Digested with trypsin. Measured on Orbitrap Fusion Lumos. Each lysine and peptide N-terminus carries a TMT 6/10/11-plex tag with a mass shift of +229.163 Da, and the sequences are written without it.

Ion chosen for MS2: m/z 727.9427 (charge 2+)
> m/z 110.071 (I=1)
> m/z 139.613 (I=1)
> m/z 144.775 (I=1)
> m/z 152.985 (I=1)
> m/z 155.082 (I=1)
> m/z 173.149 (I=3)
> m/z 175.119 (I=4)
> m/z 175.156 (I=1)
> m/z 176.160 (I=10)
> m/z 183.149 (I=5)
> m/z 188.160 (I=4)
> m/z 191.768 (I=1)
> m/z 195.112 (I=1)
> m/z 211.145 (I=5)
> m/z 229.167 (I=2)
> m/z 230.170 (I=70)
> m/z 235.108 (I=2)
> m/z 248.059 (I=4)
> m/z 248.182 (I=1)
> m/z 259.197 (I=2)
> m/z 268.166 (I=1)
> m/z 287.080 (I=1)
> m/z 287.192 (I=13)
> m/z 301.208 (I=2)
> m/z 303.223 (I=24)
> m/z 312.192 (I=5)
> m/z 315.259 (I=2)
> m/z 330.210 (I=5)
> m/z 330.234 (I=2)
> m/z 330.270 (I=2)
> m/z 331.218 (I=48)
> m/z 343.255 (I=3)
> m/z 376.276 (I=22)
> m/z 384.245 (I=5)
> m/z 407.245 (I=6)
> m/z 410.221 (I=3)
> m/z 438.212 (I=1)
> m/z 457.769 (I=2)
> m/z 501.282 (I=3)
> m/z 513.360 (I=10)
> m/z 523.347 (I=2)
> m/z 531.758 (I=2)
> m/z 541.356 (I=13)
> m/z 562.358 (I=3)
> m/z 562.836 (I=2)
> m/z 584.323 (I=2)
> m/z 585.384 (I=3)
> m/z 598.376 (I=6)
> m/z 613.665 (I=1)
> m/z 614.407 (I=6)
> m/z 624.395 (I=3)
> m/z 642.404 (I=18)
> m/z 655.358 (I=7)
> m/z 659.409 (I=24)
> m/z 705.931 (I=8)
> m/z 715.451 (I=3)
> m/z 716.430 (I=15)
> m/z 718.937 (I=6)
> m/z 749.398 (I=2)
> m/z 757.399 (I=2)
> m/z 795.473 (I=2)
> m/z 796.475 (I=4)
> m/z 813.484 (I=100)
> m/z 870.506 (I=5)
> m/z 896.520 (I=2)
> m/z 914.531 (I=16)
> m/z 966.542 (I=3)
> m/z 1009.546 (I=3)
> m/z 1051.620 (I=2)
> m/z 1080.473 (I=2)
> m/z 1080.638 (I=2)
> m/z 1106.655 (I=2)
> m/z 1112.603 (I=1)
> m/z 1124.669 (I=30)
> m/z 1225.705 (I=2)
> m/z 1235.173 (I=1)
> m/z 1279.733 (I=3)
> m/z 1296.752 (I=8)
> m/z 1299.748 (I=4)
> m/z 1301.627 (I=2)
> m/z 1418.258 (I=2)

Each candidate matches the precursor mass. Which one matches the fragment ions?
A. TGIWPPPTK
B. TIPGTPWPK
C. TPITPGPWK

Candidate C.

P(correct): 0.99
Annotated peaks:
813.484  y5
230.170  whole tag
331.218  b1
1124.669  y8
303.223  a1
659.409  y3
376.276  y1
642.404  b4
914.531  y6
716.430  y4
541.356  b3
513.360  a3
407.245  y5++
614.407  a4
718.937  precursor-H2O++
211.145  int PI
312.192  int PIT
183.149  int PI-CO
796.475  b6
562.358  y2
624.395  b4-H2O
457.769  y6++
562.836  y8++
896.520  y6-H2O
1106.655  y8-H2O
523.347  b3-H2O
155.082  int PG
438.212  int PGPW